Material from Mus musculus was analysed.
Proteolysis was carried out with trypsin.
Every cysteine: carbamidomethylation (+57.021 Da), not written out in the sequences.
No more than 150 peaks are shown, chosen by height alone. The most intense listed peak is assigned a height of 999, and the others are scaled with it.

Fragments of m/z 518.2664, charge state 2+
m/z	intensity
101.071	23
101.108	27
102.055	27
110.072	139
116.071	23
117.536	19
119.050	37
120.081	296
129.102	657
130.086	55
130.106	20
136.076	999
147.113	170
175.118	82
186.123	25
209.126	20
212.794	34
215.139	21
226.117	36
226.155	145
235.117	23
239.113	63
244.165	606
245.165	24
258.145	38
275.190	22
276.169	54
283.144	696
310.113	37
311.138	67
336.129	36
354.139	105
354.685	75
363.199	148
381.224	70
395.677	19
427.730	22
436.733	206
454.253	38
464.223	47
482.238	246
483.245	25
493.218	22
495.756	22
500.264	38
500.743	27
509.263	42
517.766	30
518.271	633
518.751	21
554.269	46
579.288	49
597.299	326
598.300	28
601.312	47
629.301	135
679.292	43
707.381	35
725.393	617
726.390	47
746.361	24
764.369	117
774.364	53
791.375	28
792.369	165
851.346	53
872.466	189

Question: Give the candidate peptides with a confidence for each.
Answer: YFKDTHPK
Estimated confidence: 99%

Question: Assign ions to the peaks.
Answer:
y1+ 147.11
y2+ 244.17
y3+ 381.22
y5+ 597.30
y6+ 725.39
y6++ 363.20
y7+ 872.47
y7++ 436.73
b2+ 311.14
b6+ 792.37
y1-H2O+ 129.10
y1-NH3+ 130.09
y2-H2O+ 226.16
y5-H2O+ 579.29
y6-H2O+ 707.38
y6-NH3++ 354.69
y7-H2O++ 427.73
b6-H2O+ 774.36
a2+ 283.14
a6+ 764.37
precursor-H2O++ 509.26
int HP 235.12
int TH 239.11
int FK 276.17
int DTH-H2O 336.13
int DTH 354.14
int KDTH 482.24
imm K 101.11
imm H 110.07
imm F 120.08
imm Y 136.08
y1-H2O+ iso1 130.11
int KDTH iso1 483.25
y5+ iso1 598.30

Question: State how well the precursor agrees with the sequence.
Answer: By calculation the m/z is 518.2665, which means an error of -0.3 ppm.

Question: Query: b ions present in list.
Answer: b2 and b6.